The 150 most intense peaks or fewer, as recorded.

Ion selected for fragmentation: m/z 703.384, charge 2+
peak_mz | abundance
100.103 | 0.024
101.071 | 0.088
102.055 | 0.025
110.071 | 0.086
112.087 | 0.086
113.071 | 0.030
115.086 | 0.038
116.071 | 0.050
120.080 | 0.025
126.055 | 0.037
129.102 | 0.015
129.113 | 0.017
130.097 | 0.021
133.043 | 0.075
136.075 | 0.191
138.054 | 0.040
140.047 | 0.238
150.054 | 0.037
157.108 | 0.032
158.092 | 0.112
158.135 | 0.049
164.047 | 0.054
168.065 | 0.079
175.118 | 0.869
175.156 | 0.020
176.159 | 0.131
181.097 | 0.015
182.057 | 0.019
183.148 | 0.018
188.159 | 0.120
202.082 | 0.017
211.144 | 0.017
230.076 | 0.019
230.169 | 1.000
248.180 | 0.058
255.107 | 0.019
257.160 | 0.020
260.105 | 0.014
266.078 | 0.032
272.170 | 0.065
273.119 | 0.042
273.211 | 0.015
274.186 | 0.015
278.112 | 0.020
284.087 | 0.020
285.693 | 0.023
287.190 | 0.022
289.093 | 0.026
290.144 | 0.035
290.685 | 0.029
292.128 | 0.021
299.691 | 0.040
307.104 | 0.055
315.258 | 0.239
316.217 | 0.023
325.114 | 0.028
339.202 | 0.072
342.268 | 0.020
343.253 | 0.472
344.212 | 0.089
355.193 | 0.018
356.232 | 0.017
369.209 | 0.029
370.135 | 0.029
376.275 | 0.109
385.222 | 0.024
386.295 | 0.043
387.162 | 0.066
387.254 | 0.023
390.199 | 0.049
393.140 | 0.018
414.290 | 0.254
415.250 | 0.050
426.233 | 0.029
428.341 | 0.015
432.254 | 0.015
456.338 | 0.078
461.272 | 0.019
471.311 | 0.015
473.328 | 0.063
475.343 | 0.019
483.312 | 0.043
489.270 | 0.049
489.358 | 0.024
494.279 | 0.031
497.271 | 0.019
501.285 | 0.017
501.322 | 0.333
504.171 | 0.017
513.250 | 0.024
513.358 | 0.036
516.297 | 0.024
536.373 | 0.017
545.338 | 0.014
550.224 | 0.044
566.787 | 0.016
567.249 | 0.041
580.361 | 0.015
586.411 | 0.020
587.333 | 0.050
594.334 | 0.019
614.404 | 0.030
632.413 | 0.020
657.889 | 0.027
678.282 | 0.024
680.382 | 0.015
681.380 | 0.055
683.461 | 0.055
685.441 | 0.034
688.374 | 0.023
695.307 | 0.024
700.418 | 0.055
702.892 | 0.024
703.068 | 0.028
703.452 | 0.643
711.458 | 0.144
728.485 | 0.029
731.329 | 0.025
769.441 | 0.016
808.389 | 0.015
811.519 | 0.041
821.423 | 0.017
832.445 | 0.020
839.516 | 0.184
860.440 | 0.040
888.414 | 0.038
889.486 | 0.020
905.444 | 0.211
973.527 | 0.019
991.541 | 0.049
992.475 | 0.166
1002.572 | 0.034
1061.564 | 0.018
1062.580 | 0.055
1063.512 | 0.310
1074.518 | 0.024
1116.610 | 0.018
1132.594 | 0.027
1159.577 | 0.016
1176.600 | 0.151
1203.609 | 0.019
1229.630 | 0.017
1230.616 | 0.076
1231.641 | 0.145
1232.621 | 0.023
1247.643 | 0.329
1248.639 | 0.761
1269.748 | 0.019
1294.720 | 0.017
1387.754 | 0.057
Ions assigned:
175.118	y1+
290.144	y2+
567.249	y4+
695.307	y5+
808.389	y6+
905.444	y7+
992.475	y8+
1063.512	y9+
343.253	b1+
414.290	b2+
501.322	b3+
711.458	b5+
839.516	b6+
1002.572	b7+
1116.610	b8+
1231.641	b9+
157.108	y1-H2O+
158.092	y1-NH3+
273.119	y2-NH3+
387.162	y3-NH3+
550.224	y4-NH3+
678.282	y5-NH3+
888.414	y7-NH3+
483.312	b3-H2O+
580.361	b4-H2O+
315.258	a1+
386.295	a2+
473.328	a3+
683.461	a5+
811.519	a6+
183.148	PL-CO internal
202.082	ND-CO internal
211.144	PL internal
230.076	ND internal
278.112	YN internal
292.128	QY internal
339.202	PLQ internal
369.209	ASPL internal
393.140	YND internal
426.233	SPLQ internal
731.329	PLQYND internal
101.071	immonium Q
112.087	immonium R-NH3
129.113	immonium R
136.075	immonium Y
230.169	intact tag
Peptide call: [+229.1629]-LASPLQYNDR
Confidence in the match: very strong, 99%
PTMs: a TMT 6/10/11-plex tag on the N-terminus
Elemental formula: C59[13C]4H101N16[15N]O19
Protein match: Peptidase S1 domain-containing protein (NEMVEDRAFT_v1g236044, A7SX50)
Location: 150-159
Protein's organism: Nematostella vectensis
Measured neutral mass: 1404.753 Da
Order not shown by the fragments: none

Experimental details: The sample material stems from Nematostella vectensis. Sample details: material: decellularized mesoglea (extracellular matrix). Proteins were cut into peptides with trypsin. The mass spectrometer used for acquisition was Q Exactive.